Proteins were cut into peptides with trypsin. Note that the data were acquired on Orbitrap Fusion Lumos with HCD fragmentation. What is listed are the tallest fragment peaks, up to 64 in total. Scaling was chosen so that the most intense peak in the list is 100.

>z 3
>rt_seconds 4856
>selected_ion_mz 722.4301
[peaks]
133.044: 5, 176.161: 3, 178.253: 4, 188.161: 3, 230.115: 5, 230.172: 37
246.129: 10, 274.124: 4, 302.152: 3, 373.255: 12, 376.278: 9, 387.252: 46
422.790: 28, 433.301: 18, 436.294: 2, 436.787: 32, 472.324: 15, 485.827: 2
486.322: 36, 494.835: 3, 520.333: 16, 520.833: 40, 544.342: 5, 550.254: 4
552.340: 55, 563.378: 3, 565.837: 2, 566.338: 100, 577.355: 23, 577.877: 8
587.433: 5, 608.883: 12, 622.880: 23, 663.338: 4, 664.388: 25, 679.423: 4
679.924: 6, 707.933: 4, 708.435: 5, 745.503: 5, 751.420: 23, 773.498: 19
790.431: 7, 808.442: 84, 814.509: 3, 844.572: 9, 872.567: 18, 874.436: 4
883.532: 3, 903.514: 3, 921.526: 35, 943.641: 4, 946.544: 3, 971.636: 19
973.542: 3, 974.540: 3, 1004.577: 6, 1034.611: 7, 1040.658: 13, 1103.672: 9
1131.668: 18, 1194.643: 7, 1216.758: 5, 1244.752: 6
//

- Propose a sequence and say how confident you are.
  [TMT6plex]-K[TMT6plex]GEVVC[Carbamidomethyl]IIGSSGSGK[TMT6plex]
Conf.: 99%

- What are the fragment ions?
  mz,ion
133.044,imm(C(cam))
230.172,whole tag
246.129,int C[Carbamidomethyl]I-CO
274.124,int C[Carbamidomethyl]I
376.278,y1
387.252,b3++
433.301,y2
436.787,b4++
486.322,b5++
520.333,y3
566.338,b6++
577.355,y4
587.433,b1
622.880,b7++
664.388,y5
679.423,b8++
679.924,b8++ 13C
707.933,b9++
708.435,b9++ 13C
745.503,a3
751.420,y6
773.498,b3
790.431,y7-H2O
808.442,y7
844.572,a4
872.567,b4
903.514,y8-H2O
921.526,y8
943.641,a5
971.636,b5
1034.611,y9
1103.672,a6
1131.668,b6
1194.643,y10
1216.758,a7
1244.752,b7

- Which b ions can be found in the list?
  b1, b3, b4, b5, b6, b7, b8 and b9.